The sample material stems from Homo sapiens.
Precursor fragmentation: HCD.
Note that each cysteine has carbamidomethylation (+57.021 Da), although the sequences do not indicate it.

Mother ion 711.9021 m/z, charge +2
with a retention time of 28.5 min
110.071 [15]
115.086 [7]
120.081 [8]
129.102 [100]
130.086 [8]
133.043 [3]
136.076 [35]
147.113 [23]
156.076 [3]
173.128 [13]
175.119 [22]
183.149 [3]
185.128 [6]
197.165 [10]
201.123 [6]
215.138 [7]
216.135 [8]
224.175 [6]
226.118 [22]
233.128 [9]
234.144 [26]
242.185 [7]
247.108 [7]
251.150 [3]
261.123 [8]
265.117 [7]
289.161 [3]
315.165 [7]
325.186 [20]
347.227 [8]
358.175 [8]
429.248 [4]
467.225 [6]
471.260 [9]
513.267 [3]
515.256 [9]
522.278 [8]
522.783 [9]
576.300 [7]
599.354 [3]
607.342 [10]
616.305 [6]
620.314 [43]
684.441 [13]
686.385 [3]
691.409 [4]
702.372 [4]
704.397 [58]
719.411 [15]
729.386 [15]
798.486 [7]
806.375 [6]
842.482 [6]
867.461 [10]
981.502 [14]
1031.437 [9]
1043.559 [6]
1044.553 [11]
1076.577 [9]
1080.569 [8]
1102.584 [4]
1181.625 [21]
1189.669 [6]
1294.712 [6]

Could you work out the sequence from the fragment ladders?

For the precursor at m/z 711.9021 in charge state 2+, the neutral mass is 1421.790 Da.

Reading from the C-terminal end, the y series starts at water plus a proton (19.018):
y1 147.113: +128.095 = K
y2 234.144: +87.031 = S
y3 347.227: +113.083 = L/I
y5 607.342: +260.115 = a gap consistent with L/I + M(+15.99), or P + Y
y6 704.397: +97.055 = P
y7 867.461: +163.064 = Y
y8 981.502: +114.041 = N
y9 1080.569: +99.067 = V
y10 1181.625: +101.056 = T
y11 1294.712: +113.087 = L/I
Gap between the last y ion and the whole peptide (MH+): 128.08 = K

b ions in order from the N-terminus, measured from a proton (1.007):
b2 242.185: +241.178 = a gap consistent with K + L/I
b(n) 719.411: +477.226 = unidentified residues
b(n) 1076.577: +357.166 = unidentified residues
b(n) 1189.669: +113.092 = L/I
End of the b ladder to MH+ - H2O: 215.12 = a gap consistent with K + S

That gives KLTVNYP[260.115 Da]LSK; these steps do not settle the rest. L = Leu or Ile.

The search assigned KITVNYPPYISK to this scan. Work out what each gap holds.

260.115: PY, 260.116 by calculation
Its calculated mass is 1421.792 Da, and the precursor gives 1421.790.

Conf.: 99%
Peak identities: y1 = 147.11; y2 = 234.14; y3 = 347.23; y5 = 607.34; y6 = 704.40; y7 = 867.46; y8 = 981.50; y9 = 1080.57; y10 = 1181.63; y11 = 1294.71; b2 = 242.19; b6 = 719.41; b9 = 1076.58; b10 = 1189.67; y1-H2O = 129.10; y1-NH3 = 130.09; y2-H2O = 216.14; y6-H2O = 686.39; b2-H2O = 224.18; b6-NH3 = 702.37; a6 = 691.41; int TVN = 315.17; int YPP = 358.18; int PPYI = 471.26; Imm-Y = 136.08
Likely co-fragmented peptide: YPRNPCQDPYILTPENR [z=3] - y1 = 175.12; b2 = 261.12; y2 = 289.16; y4 = 515.26; y5 = 616.31; y6 = 729.39; b8 = 1031.44; y9 = 1102.58